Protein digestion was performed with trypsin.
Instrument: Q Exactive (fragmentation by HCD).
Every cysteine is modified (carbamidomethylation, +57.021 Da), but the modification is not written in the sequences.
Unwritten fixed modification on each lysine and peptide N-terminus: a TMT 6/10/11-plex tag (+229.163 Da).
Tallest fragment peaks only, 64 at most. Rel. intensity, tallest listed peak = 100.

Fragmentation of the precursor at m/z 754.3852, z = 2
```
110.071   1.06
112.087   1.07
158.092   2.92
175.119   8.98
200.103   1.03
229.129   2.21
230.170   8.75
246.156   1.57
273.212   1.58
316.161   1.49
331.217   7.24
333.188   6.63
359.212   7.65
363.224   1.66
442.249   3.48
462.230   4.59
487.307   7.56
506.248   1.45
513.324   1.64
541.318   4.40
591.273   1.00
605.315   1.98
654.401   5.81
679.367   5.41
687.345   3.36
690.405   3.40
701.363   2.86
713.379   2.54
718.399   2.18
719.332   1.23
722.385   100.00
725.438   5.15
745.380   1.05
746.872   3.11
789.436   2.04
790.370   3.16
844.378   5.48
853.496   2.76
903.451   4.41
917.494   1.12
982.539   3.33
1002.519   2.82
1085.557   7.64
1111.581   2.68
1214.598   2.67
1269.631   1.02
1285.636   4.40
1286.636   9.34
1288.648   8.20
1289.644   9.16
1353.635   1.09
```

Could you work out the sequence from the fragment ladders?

The precursor ion at m/z 754.3852 carries charge 2+, so its neutral mass is 1506.756 Da.

y series, reading in from the C-terminus, initial value water plus a proton (19.018):
y1 175.119: +156.101 = R
y2 246.156: +71.037 = A
y3 333.188: +87.032 = S
y4 462.230: +129.042 = E
y5 591.273: +129.043 = E
y6 719.332: +128.059 = Q
y7 790.370: +71.038 = A
y8 903.451: +113.081 = L/I
y9 1002.519: +99.068 = V
Taking the last y ion from MH+ leaves 505.24 = a gap that fits E + M(+15.99), after taking off the terminal +229.16 (order open)

Take a proton (1.007) as the start and read the b series from the N-terminus:
b1 359.212: +358.205 = E with the terminal +229.16
b2 506.248: +147.036 = M(+15.99)
b3 605.315: +99.067 = V
b4 718.399: +113.084 = L/I
b5 789.436: +71.037 = A
b6 917.494: +128.058 = Q

The peptide matched here is EM(ox)VLAQEESAR; its mass is calculated as 1506.755 Da. The masses do not tell L from I, so that choice is not read from the ladders.

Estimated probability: 0.99
Peak labels:
  175.12 y1
  246.16 y2
  333.19 y3
  462.23 y4
  591.27 y5
  719.33 y6
  790.37 y7
  903.45 y8
  1002.52 y9
  359.21 b1
  506.25 b2
  605.32 b3
  718.40 b4
  789.44 b5
  917.49 b6
  158.09 y1-NH3
  229.13 y2-NH3
  316.16 y3-NH3
  1085.56 y10-CH4SO
  442.25 b2-CH4SO
  541.32 b3-CH4SO
  654.40 b4-CH4SO
  725.44 b5-CH4SO
  853.50 b6-CH4SO
  982.54 b7-CH4SO
  1111.58 b8-CH4SO
  331.22 a1
  690.41 a4
  722.39 parent-CH4SO^2
  745.38 parent-H2O^2
  112.09 imm. R-NH3
  230.17 tag ion